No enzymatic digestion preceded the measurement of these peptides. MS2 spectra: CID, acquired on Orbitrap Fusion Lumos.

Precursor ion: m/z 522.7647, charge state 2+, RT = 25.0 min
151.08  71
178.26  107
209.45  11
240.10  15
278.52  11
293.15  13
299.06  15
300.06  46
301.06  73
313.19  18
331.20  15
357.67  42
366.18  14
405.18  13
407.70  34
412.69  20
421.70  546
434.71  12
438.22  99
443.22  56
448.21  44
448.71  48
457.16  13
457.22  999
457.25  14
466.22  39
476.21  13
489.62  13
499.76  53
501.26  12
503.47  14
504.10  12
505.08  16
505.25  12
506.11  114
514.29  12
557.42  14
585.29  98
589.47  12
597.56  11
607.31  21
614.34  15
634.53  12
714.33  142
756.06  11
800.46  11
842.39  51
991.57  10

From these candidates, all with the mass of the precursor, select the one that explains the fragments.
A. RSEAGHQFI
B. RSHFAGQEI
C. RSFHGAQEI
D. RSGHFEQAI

RSGHFEQAI, candidate D.

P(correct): 99%
Ion assignments: 293.15 = b5++, 313.19 = y3-H2O+, 331.20 = y3+, 357.67 = b6++, 405.18 = FEQ internal, 412.69 = b7-H2O++, 421.70 = b7++, 438.22 = b4+, 448.21 = b8-H2O++, 457.22 = b8++, 476.21 = FEQA internal, 585.29 = b5+, 607.31 = y5+, 714.33 = b6+, 842.39 = b7+